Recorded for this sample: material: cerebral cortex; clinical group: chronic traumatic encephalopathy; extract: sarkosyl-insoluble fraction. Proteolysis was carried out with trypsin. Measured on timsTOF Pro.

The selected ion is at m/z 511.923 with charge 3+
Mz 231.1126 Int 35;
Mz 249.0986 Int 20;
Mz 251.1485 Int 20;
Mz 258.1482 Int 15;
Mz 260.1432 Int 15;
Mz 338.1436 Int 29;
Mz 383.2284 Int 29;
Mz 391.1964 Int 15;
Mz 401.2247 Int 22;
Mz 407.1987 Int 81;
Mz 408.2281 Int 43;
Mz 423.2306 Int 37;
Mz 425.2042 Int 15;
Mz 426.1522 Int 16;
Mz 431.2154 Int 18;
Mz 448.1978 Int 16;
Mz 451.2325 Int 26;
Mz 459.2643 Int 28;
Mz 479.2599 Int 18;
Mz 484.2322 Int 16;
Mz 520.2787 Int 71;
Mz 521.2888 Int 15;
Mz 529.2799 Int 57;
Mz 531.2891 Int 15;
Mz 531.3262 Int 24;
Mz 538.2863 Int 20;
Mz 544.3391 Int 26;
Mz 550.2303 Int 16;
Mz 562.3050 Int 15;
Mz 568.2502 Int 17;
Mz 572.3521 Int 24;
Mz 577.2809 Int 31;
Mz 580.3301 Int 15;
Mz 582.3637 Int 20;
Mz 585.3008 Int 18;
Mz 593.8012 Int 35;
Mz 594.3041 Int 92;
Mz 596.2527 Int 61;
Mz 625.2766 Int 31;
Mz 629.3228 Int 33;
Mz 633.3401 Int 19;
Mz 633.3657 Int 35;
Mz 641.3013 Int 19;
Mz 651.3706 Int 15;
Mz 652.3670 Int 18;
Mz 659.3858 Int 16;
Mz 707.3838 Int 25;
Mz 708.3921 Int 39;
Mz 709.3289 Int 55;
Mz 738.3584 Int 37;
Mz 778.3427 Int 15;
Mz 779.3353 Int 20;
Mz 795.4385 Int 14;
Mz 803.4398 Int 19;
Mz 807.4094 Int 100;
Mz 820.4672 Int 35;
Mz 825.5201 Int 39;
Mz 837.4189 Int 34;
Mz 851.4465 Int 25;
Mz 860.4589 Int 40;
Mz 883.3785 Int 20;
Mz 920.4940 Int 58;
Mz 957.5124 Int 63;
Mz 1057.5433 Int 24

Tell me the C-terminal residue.
Lysine, symbol K.

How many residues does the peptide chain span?
The peptide has 12 residues.

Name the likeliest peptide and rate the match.
1. EFAEHIC[Propionamide]LLMEK, 0.99

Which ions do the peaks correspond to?
258.1482 y2-H2O+; 338.1436 int(AEH); 401.2247 int(IC[Propionamide]L); 407.1987 y3+; 451.2325 int(AEHI); 520.2787 y4+; 529.2799 y8++; 593.8012 y9++; 596.2527 b5-H2O+; 629.3228 y10++; 633.3657 y5+; 709.3289 b6-H2O+; 807.4094 y6+; 883.3785 b7-H2O+; 920.4940 y7+; 1057.5433 y8+

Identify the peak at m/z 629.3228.
Peak m/z 629.3228 -> y10++: the last 10 residues (AEHICLLMEK), charge 2+.

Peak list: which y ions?
y3, y4, y5, y6, y7, y8, y9 and y10.